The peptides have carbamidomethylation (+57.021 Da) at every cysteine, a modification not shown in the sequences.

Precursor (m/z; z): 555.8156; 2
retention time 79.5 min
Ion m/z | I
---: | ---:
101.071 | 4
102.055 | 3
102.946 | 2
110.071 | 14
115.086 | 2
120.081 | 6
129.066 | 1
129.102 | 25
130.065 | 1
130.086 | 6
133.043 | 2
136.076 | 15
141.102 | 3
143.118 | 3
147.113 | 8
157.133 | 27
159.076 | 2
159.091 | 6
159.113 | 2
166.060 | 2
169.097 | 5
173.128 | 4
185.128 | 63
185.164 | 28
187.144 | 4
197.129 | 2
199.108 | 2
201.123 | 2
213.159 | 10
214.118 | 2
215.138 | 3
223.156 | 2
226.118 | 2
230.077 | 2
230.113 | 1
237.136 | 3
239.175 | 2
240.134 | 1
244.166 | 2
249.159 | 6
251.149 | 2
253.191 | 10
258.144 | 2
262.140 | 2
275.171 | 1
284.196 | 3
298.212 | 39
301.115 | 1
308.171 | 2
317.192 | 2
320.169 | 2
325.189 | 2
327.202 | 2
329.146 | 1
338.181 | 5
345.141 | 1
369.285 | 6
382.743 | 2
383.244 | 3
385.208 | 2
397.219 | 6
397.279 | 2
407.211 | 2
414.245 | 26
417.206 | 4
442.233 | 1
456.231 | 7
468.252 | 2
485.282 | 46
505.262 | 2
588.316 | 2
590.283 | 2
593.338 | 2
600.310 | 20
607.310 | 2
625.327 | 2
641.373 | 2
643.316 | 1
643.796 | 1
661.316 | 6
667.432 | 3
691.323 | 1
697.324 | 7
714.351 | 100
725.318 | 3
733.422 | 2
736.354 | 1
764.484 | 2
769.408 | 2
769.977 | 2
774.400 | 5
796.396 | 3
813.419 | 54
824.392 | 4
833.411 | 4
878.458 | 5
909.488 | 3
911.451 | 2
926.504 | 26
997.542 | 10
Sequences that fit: {"LALVNDAPRAA": 0.99}
Mods: none | Elemental formula: C48H83N15O15 | Monoisotopic mass: 1109.6193 Da | Precursor mass error: -2.4 ppm | Residues whose order the peaks leave open: R9-A11
Peak annotations:
141.102,internal-AP-CO
157.133,a2
169.097,internal-AP
185.128,b2
185.164,internal-LV-CO
213.159,internal-LV
214.118,internal-VN
230.077,internal-ND
284.196,internal-ALV
298.212,b3
301.115,internal-NDA
317.192,y3
327.202,internal-LVN
329.146,internal-VND
369.285,a4
397.219,y4-NH3
397.279,b4
407.211,y8++
414.245,y4
468.252,y5-NH3
485.282,y5
600.310,y6
697.324,y7-NH3
714.351,y7
796.396,y8-NH3
813.419,y8
926.504,y9
997.542,y10

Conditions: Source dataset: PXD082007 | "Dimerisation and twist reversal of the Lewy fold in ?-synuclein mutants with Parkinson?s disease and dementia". Sample species: Homo sapiens. Sample details: material: brain; extract: sarkosyl-insoluble fraction; method: label-free LC-MS/MS, Q Exactive Plus. The proteins were cleaved with trypsin. Note that fragmentation was by HCD.